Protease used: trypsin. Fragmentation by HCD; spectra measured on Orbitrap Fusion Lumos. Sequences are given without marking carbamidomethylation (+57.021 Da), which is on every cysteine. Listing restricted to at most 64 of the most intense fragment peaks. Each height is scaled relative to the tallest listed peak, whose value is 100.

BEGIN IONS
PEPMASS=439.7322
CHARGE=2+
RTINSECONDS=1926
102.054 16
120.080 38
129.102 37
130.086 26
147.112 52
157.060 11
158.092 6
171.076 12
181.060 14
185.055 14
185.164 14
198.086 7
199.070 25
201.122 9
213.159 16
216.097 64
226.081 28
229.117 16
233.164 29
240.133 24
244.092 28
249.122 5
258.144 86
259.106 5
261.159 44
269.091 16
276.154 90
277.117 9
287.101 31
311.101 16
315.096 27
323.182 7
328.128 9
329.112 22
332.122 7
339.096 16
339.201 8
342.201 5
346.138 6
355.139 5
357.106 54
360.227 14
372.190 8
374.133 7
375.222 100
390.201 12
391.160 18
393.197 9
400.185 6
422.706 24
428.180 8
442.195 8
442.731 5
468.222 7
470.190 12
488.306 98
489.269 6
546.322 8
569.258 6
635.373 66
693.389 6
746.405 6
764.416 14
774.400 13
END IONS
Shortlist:
  NEFLVEK, 99%
Mods: none
Elemental formula: C40H63N9O13
Calculated mass: 877.4545 Da
Share of listed intensity explained: 68%
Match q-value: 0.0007
Observed mass: 877.450 Da
Order not fixed by the main ion series: none
Annotation: [(102.054, "E immonium"), (120.080, "F immonium"), (129.102, "y1-H2O"), (130.086, "y1-NH3"), (147.112, "y1"), (185.164, "int(LV-CO)"), (201.122, "int(VE-CO)"), (213.159, "int(LV)"), (216.097, "a2"), (226.081, "b2-H2O"), (229.117, "int(VE)"), (233.164, "int(FL-CO)"), (244.092, "b2"), (249.122, "int(EF-CO)"), (258.144, "y2-H2O"), (259.106, "int(EF-H2O)"), (261.159, "int(FL)"), (276.154, "y2"), (277.117, "int(EF)"), (342.201, "int(LVE)"), (360.227, "int(FLV)"), (372.190, "int(EFL-H2O)"), (374.133, "b3-NH3"), (375.222, "y3"), (390.201, "int(EFL)"), (391.160, "b3"), (488.306, "y4"), (489.269, "int(EFLV)"), (635.373, "y5"), (746.405, "y6-H2O"), (764.416, "y6")]